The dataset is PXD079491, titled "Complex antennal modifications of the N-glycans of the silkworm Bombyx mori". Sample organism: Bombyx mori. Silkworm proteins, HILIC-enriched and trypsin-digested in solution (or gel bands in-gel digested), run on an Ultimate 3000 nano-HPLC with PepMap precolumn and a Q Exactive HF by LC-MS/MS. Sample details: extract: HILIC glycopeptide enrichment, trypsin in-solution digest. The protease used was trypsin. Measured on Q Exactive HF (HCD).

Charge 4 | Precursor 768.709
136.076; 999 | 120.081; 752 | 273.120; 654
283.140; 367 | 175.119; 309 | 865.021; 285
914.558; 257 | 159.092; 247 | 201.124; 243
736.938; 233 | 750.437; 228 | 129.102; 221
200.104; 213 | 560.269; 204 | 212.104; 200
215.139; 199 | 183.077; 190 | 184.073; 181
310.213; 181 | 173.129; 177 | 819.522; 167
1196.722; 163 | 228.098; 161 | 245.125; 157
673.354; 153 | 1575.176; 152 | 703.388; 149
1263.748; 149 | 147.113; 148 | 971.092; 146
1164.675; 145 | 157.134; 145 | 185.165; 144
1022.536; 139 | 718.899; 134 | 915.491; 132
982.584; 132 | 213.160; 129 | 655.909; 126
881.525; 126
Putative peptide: VTYEALGVVSLLVAAIYLTLYHLLLAPR, weak, 60%
Neutral mass: 3070.807 Da
Labelled peaks: 175.12 y1, 819.52 y7, 982.58 y8, 1196.72 y10, 736.94 y12++, 201.12 b2, 173.13 a2, 136.08 Imm-Y